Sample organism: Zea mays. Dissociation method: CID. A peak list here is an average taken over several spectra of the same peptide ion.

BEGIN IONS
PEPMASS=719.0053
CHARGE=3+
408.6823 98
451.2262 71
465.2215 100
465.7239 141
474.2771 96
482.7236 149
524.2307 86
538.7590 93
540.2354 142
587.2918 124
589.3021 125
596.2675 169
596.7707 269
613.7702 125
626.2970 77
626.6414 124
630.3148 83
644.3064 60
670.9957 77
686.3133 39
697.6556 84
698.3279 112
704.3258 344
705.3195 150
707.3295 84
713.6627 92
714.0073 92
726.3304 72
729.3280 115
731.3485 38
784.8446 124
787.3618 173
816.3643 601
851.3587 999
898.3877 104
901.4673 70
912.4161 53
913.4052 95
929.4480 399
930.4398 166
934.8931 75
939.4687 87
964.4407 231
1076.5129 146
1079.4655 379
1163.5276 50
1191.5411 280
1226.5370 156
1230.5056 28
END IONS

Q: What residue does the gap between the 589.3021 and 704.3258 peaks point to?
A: They sit 115.0237 apart, and that matches aspartate (D) (residue mass 115.0269).

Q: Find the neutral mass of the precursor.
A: 2153.994 Da, which is the difference m/z − 1.00728 multiplied by 3.

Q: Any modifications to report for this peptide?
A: Yes. Present: oxidation on M12.

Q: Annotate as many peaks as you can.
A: y6 at 851.3587, b7 at 816.3643, b8 at 929.4480, y8 at 1079.4655, y5 at 704.3258, b10 at 1191.5411, y7 at 964.4407, y6-CH4SO at 787.3618, b10 2+ at 596.2675, b8 iso1 at 930.4398, y9 at 1226.5370, y5 iso1 at 705.3195, y7 2+ at 482.7236, b9 at 1076.5129, y8 2+ at 540.2354, y4 at 589.3021, y9 2+ at 613.7702, b5 at 587.2918, y12 2+ at 784.8446, b8 2+ at 465.2215, b7 2+ at 408.6823, y3 at 474.2771, b9 2+ at 538.7590, prec-CH4SO 3+ at 697.6556, b12 2+ at 726.3304, b11-NH3 2+ at 644.3064, b8-NH3 at 912.4161, a10 at 1163.5276, y5-H2O at 686.3133

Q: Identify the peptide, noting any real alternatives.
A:
1) VTKEENDLFDIM[+15.9949]DDWLR: 0.99

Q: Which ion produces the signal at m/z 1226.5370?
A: m/z 1226.5370 is identified as y9, representing the last 9 residues (FDIMDDWLR), charge 1+.

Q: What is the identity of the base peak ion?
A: The identity of the m/z 851.3587 peak is y6: the last 6 residues (MDDWLR), charge 1+.

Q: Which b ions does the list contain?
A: b5, b7, b8, b9, b10 and b12.